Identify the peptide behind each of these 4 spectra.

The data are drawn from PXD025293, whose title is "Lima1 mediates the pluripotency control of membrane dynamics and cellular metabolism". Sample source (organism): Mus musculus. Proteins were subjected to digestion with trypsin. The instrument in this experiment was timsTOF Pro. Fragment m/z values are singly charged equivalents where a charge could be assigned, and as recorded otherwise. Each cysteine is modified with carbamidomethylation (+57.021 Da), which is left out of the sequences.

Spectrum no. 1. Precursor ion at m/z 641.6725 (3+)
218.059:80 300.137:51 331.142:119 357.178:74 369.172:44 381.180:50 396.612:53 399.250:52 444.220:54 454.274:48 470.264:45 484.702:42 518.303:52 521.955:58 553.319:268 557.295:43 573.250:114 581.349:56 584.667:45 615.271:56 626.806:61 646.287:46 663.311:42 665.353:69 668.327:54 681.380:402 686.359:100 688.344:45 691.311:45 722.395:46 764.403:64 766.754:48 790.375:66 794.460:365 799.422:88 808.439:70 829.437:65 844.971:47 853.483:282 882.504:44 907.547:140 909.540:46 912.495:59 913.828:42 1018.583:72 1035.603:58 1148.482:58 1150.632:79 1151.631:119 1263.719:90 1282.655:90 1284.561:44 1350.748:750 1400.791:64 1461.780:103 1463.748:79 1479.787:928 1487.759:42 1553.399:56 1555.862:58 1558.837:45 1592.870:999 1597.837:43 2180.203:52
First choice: GCILESLDQIIQHLAGR [secure]
Precursor error: -4.5 ppm
Explained peaks:
218.059 b2
331.142 b3
357.178 int(LDQ)
444.220 b4
454.274 y8++
518.303 y9++
553.319 y5
681.380 y6
794.460 y7
844.971 y15-NH3++
853.483 y15++
907.547 y8
1018.583 y9-NH3
1035.603 y9
1150.632 y10
1263.719 y11
1350.748 y12
1461.780 y13-H2O
1479.787 y13
1592.870 y14

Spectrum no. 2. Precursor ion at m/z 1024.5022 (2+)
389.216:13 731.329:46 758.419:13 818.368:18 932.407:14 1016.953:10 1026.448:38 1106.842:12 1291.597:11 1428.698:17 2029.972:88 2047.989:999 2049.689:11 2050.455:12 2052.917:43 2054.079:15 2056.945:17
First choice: QFLLQQASSLNSPGNNDSK [probable]
Precursor error: -3.5 ppm
Explained peaks:
389.216 b3
731.329 y7
758.419 b6
818.368 y8
932.407 y9

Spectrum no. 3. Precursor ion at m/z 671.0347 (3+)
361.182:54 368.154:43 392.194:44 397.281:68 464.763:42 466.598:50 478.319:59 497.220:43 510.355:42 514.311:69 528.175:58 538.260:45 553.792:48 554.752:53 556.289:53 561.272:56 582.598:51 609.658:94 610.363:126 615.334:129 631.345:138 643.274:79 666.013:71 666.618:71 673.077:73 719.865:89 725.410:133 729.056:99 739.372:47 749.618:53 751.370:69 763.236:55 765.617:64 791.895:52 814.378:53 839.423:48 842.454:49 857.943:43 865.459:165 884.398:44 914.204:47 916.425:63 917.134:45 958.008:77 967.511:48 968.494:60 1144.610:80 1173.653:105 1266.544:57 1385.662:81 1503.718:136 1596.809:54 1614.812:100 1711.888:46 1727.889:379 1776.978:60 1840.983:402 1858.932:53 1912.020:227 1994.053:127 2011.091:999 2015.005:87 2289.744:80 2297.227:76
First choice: VAILLHHIM[Oxidation]QDNPQLPR [secure]
Precursor error: -0.5 ppm
Explained peaks:
397.281 b4
510.355 b5
610.363 y5
751.370 y12++
839.423 y7
967.511 y8
1596.809 y13-H2O
1614.812 y13
1727.889 y14
1776.978 y15-CH4SO
1840.983 y15
1912.020 y16
2011.091 prec

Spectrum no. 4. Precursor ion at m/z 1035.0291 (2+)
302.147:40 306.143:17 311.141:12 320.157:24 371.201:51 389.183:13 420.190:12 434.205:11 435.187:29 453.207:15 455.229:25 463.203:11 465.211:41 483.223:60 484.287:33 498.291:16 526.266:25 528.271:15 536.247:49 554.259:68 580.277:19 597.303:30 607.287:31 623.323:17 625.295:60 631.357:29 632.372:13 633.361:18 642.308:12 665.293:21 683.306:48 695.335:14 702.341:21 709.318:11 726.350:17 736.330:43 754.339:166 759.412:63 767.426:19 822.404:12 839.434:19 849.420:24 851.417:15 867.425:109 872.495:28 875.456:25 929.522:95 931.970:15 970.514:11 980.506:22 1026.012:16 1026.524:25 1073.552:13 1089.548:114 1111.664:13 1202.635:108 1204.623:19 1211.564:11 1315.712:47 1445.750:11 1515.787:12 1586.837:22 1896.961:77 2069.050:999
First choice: ATFYAAEIICGLQFLHSK [secure]
Precursor error: -0.7 ppm
Explained peaks:
302.147 b3-H2O
306.143 int(YAA)
320.157 b3
371.201 y3
435.187 int(YAAE)
455.229 a4
465.211 b4-H2O
483.223 b4
484.287 y4
526.266 a5
536.247 b5-H2O
554.259 b5
597.303 a6
607.287 b6-H2O
625.295 b6
631.357 y5
736.330 b7-H2O
754.339 b7
759.412 y6
849.420 b8-H2O
867.425 b8
872.495 y7
875.456 y15++
929.522 y8
980.506 b9
1026.012 prec-H2O++
1026.524 prec-NH3++
1089.548 y9
1202.635 y10
1315.712 y11
1515.787 y13
1586.837 y14
1896.961 y16
2069.050 prec